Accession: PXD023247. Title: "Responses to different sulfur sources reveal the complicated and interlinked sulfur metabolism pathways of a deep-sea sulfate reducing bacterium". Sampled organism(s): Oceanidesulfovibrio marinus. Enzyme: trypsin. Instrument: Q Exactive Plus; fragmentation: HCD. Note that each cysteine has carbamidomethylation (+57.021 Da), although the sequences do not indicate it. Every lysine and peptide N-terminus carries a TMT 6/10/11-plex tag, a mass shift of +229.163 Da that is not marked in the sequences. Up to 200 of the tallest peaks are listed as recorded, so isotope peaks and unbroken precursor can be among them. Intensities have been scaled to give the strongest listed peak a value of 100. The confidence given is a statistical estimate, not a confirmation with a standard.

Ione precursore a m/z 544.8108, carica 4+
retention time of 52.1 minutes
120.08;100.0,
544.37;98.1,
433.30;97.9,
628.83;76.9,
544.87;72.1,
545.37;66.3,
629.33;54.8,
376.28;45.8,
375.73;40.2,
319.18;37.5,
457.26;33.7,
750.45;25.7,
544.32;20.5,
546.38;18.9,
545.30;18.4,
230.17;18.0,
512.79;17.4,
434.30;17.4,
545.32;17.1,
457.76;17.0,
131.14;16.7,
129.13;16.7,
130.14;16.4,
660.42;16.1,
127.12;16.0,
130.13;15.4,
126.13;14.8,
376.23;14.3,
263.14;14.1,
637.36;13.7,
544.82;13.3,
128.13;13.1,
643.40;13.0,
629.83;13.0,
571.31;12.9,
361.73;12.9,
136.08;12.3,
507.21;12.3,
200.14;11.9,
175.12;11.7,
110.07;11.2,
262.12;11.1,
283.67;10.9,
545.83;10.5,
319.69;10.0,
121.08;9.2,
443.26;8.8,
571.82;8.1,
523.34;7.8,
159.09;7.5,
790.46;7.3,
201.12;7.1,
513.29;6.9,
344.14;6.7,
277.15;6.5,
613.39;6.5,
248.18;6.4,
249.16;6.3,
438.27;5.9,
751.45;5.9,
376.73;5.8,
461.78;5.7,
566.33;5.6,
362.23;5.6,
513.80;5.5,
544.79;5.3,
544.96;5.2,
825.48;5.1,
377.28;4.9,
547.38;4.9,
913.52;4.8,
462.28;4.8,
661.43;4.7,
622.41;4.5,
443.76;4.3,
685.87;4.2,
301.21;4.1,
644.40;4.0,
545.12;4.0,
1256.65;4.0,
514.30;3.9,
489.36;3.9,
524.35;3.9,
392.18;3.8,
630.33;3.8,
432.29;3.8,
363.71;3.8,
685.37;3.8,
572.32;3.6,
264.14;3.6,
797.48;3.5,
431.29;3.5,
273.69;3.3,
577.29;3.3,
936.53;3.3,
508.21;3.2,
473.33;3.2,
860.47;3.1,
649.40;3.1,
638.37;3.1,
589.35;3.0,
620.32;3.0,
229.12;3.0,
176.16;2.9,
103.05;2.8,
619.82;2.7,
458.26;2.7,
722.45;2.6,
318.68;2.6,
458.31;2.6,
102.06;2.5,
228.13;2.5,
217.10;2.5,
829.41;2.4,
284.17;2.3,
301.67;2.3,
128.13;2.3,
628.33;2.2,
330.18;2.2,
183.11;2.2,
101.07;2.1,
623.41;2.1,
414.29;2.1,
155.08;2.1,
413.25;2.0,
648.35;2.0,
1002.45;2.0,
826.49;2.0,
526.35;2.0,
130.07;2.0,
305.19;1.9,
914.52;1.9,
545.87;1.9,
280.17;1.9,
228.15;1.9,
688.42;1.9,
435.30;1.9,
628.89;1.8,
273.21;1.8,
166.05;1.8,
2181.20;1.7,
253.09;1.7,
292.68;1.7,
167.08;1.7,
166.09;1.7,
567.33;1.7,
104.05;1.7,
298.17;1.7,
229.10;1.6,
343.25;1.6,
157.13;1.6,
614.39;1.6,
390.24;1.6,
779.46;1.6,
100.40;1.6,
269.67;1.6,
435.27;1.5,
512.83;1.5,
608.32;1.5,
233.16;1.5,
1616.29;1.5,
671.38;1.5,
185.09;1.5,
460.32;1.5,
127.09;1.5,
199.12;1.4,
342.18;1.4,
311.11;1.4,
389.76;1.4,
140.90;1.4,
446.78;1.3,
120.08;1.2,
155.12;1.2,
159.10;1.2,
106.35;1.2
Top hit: AHQAIYLDDLFNLGK
Match confidence: secure, 99%
PTMs: only the fixed ones
Share of listed intensity explained: 61%
Backbone bonds with an ion: 13 of 14
Precursor neutral mass: 2175.214 Da
Residues the ladder does not order: L7-D8
Fragment matches: immonium Q at 101.07, immonium H at 110.07, immonium F at 120.08, immonium F iso1 at 121.08, tag reporter at 126.13, tag reporter at 127.12, tag reporter at 128.13, tag reporter at 128.13, tag reporter at 129.13, tag reporter at 130.13, tag reporter at 130.14, tag reporter at 131.14, immonium Y at 136.08, internal NL-CO at 200.14, internal LD-CO at 201.12, internal NL at 228.13, internal LD at 229.12, cleaved tag at 230.17, internal IY-CO at 249.16, internal FN at 262.12, a1 at 273.21, y3^2 at 273.69, internal IY at 277.15, b3^2 at 283.67, b3^2 iso1 at 284.17, b1 at 301.21, b4^2 at 319.18, b4^2 iso1 at 319.69, internal LDD at 344.14, b5^2 at 375.73, b5^2 iso1 at 376.23, y1 at 376.28, b5^2 iso2 at 376.73, y1 iso1 at 377.28, internal IYL at 390.24, internal YLD at 392.18, y2 at 433.30, y2 iso1 at 434.30, y2 iso2 at 435.30, b2 at 438.27, b6^2 at 457.26, b6^2 iso1 at 457.76, b6^2 iso2 at 458.26, internal YLDD at 507.21, internal YLDD iso1 at 508.21, b3 at 566.33, b3 iso1 at 567.33, b8^2 at 571.31, b8^2 iso1 at 571.82, b8^2 iso2 at 572.32, b9-H2O^2 at 619.82, b9-H2O^2 iso1 at 620.32, b9^2 at 628.83, b9^2 iso1 at 629.33, b9^2 iso2 at 629.83, b9^2 iso3 at 630.33, b4 at 637.36, b4 iso1 at 638.37, y4-NH3 at 643.40, y4-NH3 iso1 at 644.40, y4 at 660.42, y4 iso1 at 661.43, b10^2 at 685.37, b10^2 iso1 at 685.87, a5 at 722.45, b5 at 750.45, b5 iso1 at 751.45, y5-NH3 at 790.46, b6 at 913.52, b6 iso1 at 914.52, b9 at 1256.65